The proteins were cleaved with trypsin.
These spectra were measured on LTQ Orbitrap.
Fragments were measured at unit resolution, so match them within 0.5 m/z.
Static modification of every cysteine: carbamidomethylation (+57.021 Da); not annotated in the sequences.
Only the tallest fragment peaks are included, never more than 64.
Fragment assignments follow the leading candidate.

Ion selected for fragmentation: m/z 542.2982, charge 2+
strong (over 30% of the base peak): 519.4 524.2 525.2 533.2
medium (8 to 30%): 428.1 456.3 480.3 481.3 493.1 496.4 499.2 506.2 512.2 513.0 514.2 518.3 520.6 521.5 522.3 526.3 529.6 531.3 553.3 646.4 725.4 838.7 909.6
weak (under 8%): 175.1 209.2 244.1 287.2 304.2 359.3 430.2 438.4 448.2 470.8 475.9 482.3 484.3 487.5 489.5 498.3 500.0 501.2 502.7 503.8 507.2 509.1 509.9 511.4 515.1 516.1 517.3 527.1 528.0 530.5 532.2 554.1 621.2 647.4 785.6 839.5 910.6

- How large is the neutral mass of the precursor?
  Applying (m/z − 1.00728) × 2 yields 1082.582 Da.

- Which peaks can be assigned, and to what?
  y1 175.1; y3 359.3; y4 456.3; b2 244.1; b5 499.2; b7 725.4; b9 909.6; b5-H2O 481.3; a3 287.2; parent-H2O++ 533.2

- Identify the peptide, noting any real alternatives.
  RSAALEPSPR
Posterior probability: 0.95

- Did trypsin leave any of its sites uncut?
  Count: 1. Location: after R1.